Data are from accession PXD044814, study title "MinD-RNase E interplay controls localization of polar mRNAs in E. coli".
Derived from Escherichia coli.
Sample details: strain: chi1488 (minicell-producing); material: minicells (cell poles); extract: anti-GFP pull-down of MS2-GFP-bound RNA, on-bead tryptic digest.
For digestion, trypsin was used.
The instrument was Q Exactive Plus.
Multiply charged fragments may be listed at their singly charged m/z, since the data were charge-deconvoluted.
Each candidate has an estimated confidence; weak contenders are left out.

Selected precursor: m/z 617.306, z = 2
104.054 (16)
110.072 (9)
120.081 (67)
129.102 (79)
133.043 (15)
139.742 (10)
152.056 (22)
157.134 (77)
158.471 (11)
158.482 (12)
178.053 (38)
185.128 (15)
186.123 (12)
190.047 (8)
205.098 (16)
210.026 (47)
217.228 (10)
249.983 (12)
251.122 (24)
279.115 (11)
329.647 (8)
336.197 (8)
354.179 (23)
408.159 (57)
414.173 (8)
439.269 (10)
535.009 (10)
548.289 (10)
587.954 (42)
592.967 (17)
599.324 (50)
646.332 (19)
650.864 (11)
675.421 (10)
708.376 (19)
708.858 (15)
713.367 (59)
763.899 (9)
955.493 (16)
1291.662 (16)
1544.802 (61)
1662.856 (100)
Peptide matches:
- MFEINPVNNR 0.90
Modified residues: none | Intensity explained: 28% | Backbone bonds with an ion: 4 of 9 | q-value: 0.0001 | Species: Escherichia coli | Measured neutral mass: 1232.597 Da
Labelled peaks: y(5) (599.324), y(6) (713.367), y(8) (955.493), b(2) (279.115), b(3) (408.159), a(2) (251.122), imm. M (104.054), imm. F (120.081)